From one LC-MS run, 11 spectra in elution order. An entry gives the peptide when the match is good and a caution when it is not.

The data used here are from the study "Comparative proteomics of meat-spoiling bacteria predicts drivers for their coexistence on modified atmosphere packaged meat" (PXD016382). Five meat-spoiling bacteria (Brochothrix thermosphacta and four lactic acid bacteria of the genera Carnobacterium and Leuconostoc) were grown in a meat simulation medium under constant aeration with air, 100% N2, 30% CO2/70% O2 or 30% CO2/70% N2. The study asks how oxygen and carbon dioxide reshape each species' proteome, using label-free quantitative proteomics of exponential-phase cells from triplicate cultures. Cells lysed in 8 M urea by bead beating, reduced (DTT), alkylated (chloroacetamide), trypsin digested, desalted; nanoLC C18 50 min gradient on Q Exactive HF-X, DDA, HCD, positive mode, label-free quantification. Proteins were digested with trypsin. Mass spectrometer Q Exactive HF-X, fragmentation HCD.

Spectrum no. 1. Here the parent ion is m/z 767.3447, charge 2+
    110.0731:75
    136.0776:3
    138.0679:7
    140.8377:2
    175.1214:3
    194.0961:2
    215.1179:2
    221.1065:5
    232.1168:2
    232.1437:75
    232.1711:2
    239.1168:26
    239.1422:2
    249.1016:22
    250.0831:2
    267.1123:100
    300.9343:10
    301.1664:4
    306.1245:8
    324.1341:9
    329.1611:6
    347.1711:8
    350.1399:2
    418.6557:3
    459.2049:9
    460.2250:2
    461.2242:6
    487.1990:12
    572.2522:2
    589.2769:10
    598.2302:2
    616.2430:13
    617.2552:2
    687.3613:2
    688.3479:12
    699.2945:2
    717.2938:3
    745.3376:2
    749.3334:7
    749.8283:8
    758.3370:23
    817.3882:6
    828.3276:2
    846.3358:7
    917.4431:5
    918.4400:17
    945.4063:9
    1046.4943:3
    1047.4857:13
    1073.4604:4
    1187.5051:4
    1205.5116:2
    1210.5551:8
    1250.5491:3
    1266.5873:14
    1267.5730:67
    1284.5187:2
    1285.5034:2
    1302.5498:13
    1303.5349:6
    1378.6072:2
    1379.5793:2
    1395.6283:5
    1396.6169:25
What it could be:
#1 HEGYETEVQNN[Deamidated]GR (near certain, 99%)
Peaks accounted for: 110.0731 = immonium H | 136.0776 = immonium Y | 175.1214 = y1 | 215.1179 = y2-NH3 | 232.1437 = y2 | 239.1168 = a2 | 249.1016 = b2-H2O | 267.1123 = b2 | 306.1245 = b3-H2O | 324.1341 = b3 | 329.1611 = y3-H2O | 347.1711 = y3 | 350.1399 = int EGY | 459.2049 = a4 | 487.1990 = b4 | 572.2522 = y5-NH3 | 589.2769 = y5 | 598.2302 = b5-H2O | 616.2430 = b5 | 688.3479 = y6 | 717.2938 = b6 | 758.3370 = p-H2O(2+) | 817.3882 = y7 | 828.3276 = b7-H2O | 846.3358 = b7 | 918.4400 = y8 | 945.4063 = b8 | 1047.4857 = y9 | 1073.4604 = b9 | 1187.5051 = b10 | 1210.5551 = y10 | 1250.5491 = y11-NH3 | 1267.5730 = y11 | 1284.5187 = b11-H2O | 1285.5034 = b11-NH3 | 1302.5498 = b11 | 1378.6072 = y12-H2O | 1379.5793 = y12-NH3 | 1396.6169 = y12

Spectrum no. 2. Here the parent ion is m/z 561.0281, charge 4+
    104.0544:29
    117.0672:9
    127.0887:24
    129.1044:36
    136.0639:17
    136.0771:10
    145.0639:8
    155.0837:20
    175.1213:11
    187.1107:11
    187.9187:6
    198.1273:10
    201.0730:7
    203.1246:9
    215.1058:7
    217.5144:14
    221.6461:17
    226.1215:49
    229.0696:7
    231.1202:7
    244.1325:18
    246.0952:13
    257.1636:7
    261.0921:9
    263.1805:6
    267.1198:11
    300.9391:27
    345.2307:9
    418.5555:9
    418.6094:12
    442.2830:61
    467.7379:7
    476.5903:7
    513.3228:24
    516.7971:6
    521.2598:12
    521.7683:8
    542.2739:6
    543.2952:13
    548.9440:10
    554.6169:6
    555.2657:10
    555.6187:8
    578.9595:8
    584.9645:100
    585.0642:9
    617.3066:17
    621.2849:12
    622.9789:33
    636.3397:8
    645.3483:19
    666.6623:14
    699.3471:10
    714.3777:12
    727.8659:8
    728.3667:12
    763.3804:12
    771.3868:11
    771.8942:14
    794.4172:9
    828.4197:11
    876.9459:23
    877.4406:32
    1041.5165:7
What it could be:
#1 GSVMNPNDHPH[Carbamidomethyl]GGGEGKAPIGR (long shot, 25%)
#2 GSVMNPNDHPHGGGEGK[Carbamidomethyl]APIGR (long shot, 10%)
Peaks accounted for, assuming the first: 104.0544 = immonium M | 117.0672 = a2 | 145.0639 = b2 | 175.1213 = y1 | 187.1107 = int SV | 203.1246 = int VM-CO | 221.6461 = y4(2+) | 226.1215 = b3-H2O | 231.1202 = int VM | 244.1325 = b3 | 246.0952 = int MN | 257.1636 = y5(2+) | 345.2307 = y3 | 442.2830 = y4 | 513.3228 = y5 | 584.9645 = y17(3+) | 622.9789 = y18(3+) | 636.3397 = y13-H2O(2+) | 645.3483 = y13(2+) | 666.6623 = y19(3+) | 771.3868 = y15(2+) | 771.8942 = y15(2+) M+1 | 828.4197 = y16(2+) | 876.9459 = y17(2+) | 877.4406 = y17(2+) M+1

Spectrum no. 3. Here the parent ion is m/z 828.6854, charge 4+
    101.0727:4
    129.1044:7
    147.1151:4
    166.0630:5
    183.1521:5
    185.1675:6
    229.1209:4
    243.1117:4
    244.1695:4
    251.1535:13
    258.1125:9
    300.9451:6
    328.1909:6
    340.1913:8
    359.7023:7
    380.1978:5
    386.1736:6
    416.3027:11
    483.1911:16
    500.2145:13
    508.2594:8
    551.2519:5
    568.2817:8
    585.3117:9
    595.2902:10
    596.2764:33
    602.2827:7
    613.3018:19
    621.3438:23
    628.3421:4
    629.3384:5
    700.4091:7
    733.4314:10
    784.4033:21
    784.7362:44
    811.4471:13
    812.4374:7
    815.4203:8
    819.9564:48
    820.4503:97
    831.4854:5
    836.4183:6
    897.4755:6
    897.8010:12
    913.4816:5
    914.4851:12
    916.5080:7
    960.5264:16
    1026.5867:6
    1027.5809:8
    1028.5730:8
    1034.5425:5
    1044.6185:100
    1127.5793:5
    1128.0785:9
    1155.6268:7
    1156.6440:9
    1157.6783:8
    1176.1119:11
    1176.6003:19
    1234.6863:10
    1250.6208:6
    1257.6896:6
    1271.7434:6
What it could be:
#1 IHEQLPIEPPVEEKPISPSKEETTPDNEK via the M+1 peak (very likely, 90%)
Peaks accounted for: 101.0727 = immonium Q | 129.1044 = y1-H2O | 147.1151 = y1 | 251.1535 = b2 | 340.1913 = int PIE | 359.7023 = b6(2+) | 380.1978 = b3 | 508.2594 = b4 | 602.2827 = y5 | 621.3438 = b5 | 784.4033 = y21(3+) | 784.7362 = y21(3+) M+1 | 811.4471 = b14-H2O(2+) | 820.4503 = b14(2+) | 831.4854 = b7 | 836.4183 = y15(2+) | 916.5080 = b16-H2O(2+) | 960.5264 = b8 | 1127.5793 = y20(2+) | 1128.0785 = y20(2+) M+1

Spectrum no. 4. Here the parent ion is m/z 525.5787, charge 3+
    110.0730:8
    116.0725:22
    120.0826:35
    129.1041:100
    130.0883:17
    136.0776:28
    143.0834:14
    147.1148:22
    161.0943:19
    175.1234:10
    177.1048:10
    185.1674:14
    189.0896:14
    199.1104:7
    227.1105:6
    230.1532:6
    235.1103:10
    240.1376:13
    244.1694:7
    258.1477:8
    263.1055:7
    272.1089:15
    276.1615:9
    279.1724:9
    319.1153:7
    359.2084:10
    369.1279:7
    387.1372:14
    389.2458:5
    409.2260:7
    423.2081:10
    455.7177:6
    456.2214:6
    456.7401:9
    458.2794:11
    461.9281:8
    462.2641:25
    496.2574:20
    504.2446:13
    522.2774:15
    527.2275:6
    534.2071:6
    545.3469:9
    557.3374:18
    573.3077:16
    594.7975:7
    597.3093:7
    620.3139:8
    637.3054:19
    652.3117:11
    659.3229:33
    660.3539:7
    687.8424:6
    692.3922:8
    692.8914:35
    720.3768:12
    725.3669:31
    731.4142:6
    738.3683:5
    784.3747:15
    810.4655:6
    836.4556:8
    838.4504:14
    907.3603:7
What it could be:
#1 C[Pyro-carbamidomethyl]KDFEKFDVM[Oxidation]TR (likely, 75%)
Peaks accounted for: 120.0826 = immonium F | 175.1234 = y1 | 272.1089 = b2 | 359.2084 = y3-CH4SO | 369.1279 = b3-H2O | 387.1372 = b3 | 423.2081 = y3 | 456.7401 = y7(2+) | 458.2794 = y4-CH4SO | 504.2446 = p-CH4SO(3+) | 522.2774 = y4 | 527.2275 = b8(2+) | 534.2071 = b4 | 573.3077 = y5-CH4SO | 594.7975 = y9(2+) | 620.3139 = y10-CH4SO(2+) | 637.3054 = y5 | 652.3117 = y10(2+) | 720.3768 = y6-CH4SO | 784.3747 = y6

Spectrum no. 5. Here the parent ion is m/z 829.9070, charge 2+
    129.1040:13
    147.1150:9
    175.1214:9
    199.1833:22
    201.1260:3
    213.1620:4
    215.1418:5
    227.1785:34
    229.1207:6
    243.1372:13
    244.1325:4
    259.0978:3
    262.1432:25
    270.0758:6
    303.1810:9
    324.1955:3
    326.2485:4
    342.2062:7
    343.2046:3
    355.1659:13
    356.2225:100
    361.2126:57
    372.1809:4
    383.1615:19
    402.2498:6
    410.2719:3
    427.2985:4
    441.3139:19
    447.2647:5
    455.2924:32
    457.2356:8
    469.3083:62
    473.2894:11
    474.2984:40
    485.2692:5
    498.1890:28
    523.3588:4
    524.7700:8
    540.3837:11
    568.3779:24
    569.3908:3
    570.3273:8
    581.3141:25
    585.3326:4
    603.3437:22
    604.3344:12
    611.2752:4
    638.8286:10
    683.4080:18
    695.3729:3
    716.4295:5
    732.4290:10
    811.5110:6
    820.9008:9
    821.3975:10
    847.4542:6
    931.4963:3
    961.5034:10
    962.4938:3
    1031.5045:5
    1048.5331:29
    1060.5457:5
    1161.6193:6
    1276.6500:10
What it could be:
#1 DN[Ammonia-loss]GIDLSNDKMAVQR (likely, 70%)
Peaks accounted for: 175.1214 = y1 | 270.0758 = b3 | 303.1810 = y2 | 342.2062 = int IDL | 355.1659 = a4 | 383.1615 = b4 | 402.2498 = y3 | 473.2894 = y4 | 498.1890 = b5 | 524.7700 = y9(2+) | 581.3141 = y10(2+) | 604.3344 = y5 | 611.2752 = b6 | 638.8286 = y11(2+) | 695.3729 = y12(2+) | 732.4290 = y6 | 820.9008 = p-H2O(2+) | 821.3975 = p-NH3(2+) | 847.4542 = y7 | 961.5034 = y8 | 1031.5045 = y9-NH3 | 1048.5331 = y9 | 1161.6193 = y10 | 1276.6500 = y11

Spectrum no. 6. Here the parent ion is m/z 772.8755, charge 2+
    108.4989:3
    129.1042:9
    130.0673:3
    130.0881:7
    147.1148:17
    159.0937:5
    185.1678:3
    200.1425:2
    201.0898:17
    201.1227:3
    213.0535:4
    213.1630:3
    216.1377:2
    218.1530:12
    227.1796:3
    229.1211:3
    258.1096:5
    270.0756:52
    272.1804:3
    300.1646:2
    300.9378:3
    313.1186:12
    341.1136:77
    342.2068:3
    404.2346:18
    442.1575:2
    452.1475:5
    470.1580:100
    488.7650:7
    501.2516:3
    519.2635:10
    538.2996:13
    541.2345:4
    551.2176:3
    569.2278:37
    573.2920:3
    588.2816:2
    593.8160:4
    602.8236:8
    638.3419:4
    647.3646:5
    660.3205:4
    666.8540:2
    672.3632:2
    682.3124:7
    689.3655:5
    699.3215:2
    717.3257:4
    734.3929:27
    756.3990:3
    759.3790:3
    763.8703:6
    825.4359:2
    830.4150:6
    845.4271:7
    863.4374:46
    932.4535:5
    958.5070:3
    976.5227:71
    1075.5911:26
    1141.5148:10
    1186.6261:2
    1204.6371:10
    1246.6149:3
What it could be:
#1 DN[Ammonia-loss]GAEVIESKDWAK (likely, 75%)
Peaks accounted for: 129.1042 = y1-H2O | 130.0881 = y1-NH3 | 147.1148 = y1 | 159.0937 = immonium W | 185.1678 = int VI-CO | 200.1425 = y2-H2O | 201.0898 = int AE | 213.0535 = b2 | 213.1630 = int VI | 216.1377 = int SK | 218.1530 = y2 | 229.1211 = int EV | 258.1096 = int GAE | 270.0756 = b3 | 313.1186 = a4 | 341.1136 = b4 | 342.2068 = int EVI | 404.2346 = y3 | 452.1475 = b5-H2O | 470.1580 = b5 | 488.7650 = y8(2+) | 501.2516 = y4-H2O | 519.2635 = y4 | 538.2996 = y9(2+) | 541.2345 = a6 | 551.2176 = b6-H2O | 569.2278 = b6 | 593.8160 = y10-H2O(2+) | 602.8236 = y10(2+) | 638.3419 = y11(2+) | 647.3646 = y5 | 666.8540 = y12(2+) | 682.3124 = b7 | 734.3929 = y6 | 763.8703 = p-H2O(2+) | 845.4271 = y7-H2O | 863.4374 = y7 | 958.5070 = y8-H2O | 976.5227 = y8 | 1075.5911 = y9 | 1141.5148 = b11 | 1186.6261 = y10-H2O | 1204.6371 = y10

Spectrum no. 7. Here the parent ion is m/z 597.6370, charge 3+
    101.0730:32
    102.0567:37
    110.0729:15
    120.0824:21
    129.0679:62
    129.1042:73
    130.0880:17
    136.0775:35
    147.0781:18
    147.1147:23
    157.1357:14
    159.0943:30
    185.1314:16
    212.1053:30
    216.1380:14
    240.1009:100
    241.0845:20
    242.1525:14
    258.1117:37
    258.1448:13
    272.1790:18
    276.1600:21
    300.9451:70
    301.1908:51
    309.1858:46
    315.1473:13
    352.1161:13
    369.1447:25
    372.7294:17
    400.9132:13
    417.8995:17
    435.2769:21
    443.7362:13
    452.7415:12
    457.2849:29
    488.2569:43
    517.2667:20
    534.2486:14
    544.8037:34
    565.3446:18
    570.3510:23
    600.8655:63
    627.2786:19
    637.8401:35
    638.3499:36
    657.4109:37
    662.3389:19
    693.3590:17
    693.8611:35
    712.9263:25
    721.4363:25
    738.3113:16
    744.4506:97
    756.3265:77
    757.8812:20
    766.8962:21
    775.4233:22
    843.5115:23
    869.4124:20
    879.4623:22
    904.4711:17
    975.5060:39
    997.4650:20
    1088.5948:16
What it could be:
#1 EQEQWLAEIKEEEK via the M+2 peak (near certain, 99%)
Peaks accounted for: 101.0730 = immonium Q | 102.0567 = a1 | 129.1042 = y1-H2O | 130.0880 = y1-NH3 | 147.1147 = y1 | 159.0943 = immonium W | 240.1009 = b2-H2O | 241.0845 = b2-NH3 | 258.1117 = b2 | 258.1448 = y2-H2O | 276.1600 = y2 | 369.1447 = b3-H2O | 443.7362 = y7-H2O(2+) | 452.7415 = y7(2+) | 488.2569 = y8(2+) | 534.2486 = y4 | 544.8037 = y9(2+) | 637.8401 = y10(2+) | 662.3389 = y5 | 693.3590 = y11-NH3(2+) | 693.8611 = y11-NH3(2+) M+1 | 757.8812 = y12-NH3(2+) | 775.4233 = y6 | 904.4711 = y7 | 975.5060 = y8 | 1088.5948 = y9

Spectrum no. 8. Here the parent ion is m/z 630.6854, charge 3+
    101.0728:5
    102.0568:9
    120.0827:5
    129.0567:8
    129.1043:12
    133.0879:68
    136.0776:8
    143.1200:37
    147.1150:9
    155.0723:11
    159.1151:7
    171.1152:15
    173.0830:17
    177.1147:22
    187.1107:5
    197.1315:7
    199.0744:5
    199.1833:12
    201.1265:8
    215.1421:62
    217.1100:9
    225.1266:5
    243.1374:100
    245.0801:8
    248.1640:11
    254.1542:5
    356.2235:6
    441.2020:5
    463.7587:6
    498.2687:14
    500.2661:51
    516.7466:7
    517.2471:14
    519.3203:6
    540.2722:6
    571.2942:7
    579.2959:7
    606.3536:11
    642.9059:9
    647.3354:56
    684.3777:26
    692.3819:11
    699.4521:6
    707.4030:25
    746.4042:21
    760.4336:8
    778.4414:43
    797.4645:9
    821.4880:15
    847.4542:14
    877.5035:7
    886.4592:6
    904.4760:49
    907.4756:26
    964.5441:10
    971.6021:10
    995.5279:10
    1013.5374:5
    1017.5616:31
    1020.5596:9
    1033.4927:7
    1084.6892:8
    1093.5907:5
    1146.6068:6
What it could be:
#1 ANKAE[Carbamidomethyl]LIESVATSTGLTK (toss-up, 50%)
#2 ANK[Carbamidomethyl]AELIESVATSTGLTK (long shot, 25%)
Peaks accounted for, assuming the first: 102.0568 = immonium E | 129.1043 = y1-H2O | 147.1150 = y1 | 201.1265 = y4-NH3(2+) | 248.1640 = y2 | 356.2235 = int LIE | 463.7587 = b8(2+) | 498.2687 = b9-H2O(2+) | 519.3203 = y5 | 571.2942 = b5 | 606.3536 = y6 | 684.3777 = b6 | 707.4030 = y7 | 760.4336 = y8-H2O | 778.4414 = y8 | 797.4645 = b7 | 877.5035 = y9 | 964.5441 = y10 | 995.5279 = b9-H2O | 1013.5374 = b9 | 1093.5907 = y11

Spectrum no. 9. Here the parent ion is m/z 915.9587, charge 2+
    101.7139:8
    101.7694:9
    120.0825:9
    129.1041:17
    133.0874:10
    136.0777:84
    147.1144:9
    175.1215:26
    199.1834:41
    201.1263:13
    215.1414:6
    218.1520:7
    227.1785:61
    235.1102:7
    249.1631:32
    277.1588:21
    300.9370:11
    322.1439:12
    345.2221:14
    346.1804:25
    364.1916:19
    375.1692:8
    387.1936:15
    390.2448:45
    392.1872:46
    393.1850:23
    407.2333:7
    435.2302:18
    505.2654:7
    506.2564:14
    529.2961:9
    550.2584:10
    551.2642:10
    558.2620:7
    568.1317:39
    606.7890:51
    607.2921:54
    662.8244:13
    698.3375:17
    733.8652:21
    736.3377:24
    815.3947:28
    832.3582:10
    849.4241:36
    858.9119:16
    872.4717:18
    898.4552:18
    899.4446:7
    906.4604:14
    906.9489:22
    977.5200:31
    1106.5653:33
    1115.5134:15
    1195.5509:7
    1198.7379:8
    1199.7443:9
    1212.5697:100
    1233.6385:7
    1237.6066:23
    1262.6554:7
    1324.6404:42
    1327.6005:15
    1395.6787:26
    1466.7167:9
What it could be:
#1 LSYAASMEKLETAMER via the M+1 peak (near certain, 99%)
Peaks accounted for: 136.0777 = immonium Y | 175.1215 = y1 | 201.1263 = b2 | 235.1102 = int YA | 322.1439 = int SYA | 346.1804 = b3-H2O | 364.1916 = b3 | 393.1850 = int SYAA | 407.2333 = a4 | 435.2302 = b4 | 607.2921 = y5 | 662.8244 = b12(2+) | 698.3375 = y12(2+) | 733.8652 = y13(2+) | 736.3377 = y6 | 815.3947 = y14(2+) | 849.4241 = y7 | 858.9119 = y15(2+) | 906.4604 = p-H2O(2+) | 906.9489 = p-NH3(2+) | 977.5200 = y8 | 1106.5653 = y9 | 1237.6066 = y10 | 1466.7167 = y13

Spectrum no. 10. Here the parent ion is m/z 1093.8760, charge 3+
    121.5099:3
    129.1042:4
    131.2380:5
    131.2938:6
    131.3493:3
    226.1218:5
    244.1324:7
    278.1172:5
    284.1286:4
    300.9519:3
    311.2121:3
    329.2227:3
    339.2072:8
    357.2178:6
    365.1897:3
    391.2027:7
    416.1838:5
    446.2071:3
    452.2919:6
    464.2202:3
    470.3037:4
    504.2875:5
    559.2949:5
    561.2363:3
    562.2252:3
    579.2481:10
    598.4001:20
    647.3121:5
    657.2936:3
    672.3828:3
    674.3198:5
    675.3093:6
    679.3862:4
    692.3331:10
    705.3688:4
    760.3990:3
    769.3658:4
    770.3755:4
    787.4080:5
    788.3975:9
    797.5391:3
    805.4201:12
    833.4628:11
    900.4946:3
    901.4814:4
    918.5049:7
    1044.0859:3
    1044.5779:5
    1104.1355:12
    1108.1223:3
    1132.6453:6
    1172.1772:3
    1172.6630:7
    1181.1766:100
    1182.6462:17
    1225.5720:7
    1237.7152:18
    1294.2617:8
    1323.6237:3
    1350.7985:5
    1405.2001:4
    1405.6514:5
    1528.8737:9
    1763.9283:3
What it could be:
#1 AATILYSSFDVIKEQTGNDPMEVFEQAM[Oxidation]K via the M+1 peak (very likely, 85%)
Peaks accounted for: 129.1042 = y1-H2O | 226.1218 = b3-H2O | 244.1324 = b3 | 329.2227 = a4 | 339.2072 = b4-H2O | 357.2178 = b4 | 365.1897 = y3 | 452.2919 = b5-H2O | 470.3037 = b5 | 705.3688 = y6-CH4SO | 769.3658 = y6 | 770.3755 = y6 M+1 | 1225.5720 = y10 | 1323.6237 = y23(2+)

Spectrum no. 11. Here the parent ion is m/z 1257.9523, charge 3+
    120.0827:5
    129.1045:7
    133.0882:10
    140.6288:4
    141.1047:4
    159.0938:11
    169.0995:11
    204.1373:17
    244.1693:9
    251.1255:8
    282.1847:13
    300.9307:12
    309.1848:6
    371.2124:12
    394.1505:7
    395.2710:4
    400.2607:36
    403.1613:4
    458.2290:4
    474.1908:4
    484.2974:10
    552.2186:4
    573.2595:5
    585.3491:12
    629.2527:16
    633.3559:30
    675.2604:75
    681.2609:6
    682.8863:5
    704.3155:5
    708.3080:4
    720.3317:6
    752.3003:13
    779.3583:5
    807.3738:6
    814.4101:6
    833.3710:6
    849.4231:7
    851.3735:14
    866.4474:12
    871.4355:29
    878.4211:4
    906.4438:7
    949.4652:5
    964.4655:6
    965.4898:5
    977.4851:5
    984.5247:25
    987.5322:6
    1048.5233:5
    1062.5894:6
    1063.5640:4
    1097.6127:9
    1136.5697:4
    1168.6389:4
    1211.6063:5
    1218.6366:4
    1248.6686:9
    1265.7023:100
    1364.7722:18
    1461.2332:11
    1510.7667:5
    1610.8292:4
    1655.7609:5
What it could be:
#1 MFDSAEAVIEDSYAAGKMDEFVVPAIIGNDGQPVGK via the M+1 peak (very likely, 90%)
Peaks accounted for: 120.0827 = immonium F | 129.1045 = y1-H2O | 141.1047 = int PA-CO | 169.0995 = int PA | 204.1373 = y2 | 251.1255 = a2 | 282.1847 = int PAI | 394.1505 = b3 | 395.2710 = int PAII | 400.2607 = y4 | 552.2186 = b5 | 585.3491 = y6 | 633.3559 = y13(2+) | 681.2609 = b6 | 682.8863 = y14(2+) | 752.3003 = b7 | 814.4101 = y8 | 833.3710 = b8-H2O | 851.3735 = b8 | 871.4355 = y9 | 964.4655 = b9 | 984.5247 = y10 | 1097.6127 = y11 | 1168.6389 = y12 | 1248.6686 = y13-NH3 | 1265.7023 = y13 | 1364.7722 = y14